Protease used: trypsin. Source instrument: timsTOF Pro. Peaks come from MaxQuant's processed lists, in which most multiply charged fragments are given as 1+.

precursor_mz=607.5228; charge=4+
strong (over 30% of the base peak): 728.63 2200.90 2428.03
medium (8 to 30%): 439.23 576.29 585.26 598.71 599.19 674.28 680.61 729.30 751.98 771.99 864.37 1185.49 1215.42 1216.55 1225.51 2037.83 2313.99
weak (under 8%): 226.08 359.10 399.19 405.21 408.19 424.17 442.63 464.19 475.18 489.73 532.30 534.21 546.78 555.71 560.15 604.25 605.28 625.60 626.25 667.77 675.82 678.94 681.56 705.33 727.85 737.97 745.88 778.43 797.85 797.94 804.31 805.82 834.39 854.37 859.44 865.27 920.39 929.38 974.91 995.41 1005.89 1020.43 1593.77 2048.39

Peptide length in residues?
Peptide length = 18 residues.

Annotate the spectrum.
2200.90: y(16); 576.29: y(4); 2037.83: y(15); 2313.99: y(17); 771.99: y(17)(3+); 439.23: y(3); 625.60: y(14)(3+); 675.82: b(10)(2+); 705.33: y(5); 797.85: b(12)(2+); 929.38: y(14)-NH3(2+); 408.19: y(6)-H2O(2+)

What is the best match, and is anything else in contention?
  ILYYHREDMEEDQEHTYR	confident

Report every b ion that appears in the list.
b10 and b12.

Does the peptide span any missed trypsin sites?
Yes; the enzyme missed 1, after R6.

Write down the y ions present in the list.
y3, y4, y5, y14, y15, y16 and y17.